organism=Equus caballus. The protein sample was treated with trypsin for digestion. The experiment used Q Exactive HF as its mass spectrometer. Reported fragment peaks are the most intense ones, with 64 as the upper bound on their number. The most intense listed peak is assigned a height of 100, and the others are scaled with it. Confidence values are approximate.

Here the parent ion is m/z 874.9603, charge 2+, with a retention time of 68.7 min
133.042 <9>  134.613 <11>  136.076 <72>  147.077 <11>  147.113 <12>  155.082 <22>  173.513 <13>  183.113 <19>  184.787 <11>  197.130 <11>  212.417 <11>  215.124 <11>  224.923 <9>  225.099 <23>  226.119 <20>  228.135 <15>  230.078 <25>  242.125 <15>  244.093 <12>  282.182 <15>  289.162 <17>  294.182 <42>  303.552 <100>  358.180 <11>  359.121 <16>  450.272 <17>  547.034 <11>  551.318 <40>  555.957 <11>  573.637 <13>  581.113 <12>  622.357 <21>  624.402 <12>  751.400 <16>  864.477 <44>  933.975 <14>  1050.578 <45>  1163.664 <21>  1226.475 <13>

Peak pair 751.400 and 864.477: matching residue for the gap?
Here the gap is 113.077, a match for leucine or isoleucine (L/I) with its residue mass of 113.084.

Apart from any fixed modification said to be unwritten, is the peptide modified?
No reportable modification.

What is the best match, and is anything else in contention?
LNDNEISVLEATGVFK
Match probability: 99%

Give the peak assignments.
ion	m/z
y1	147.113
y2	294.182
y4	450.272
y5	551.318
y6	622.357
y7	751.400
y8	864.477
y10	1050.578
y11	1163.664
b2	228.135
int DNE	359.121

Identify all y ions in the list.
y1, y2, y4, y5, y6, y7, y8, y10 and y11.

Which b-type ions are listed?
b2.

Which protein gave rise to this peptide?
Slit homolog 3 protein (SLIT3, A0A9L0THH5), residues 539 to 554.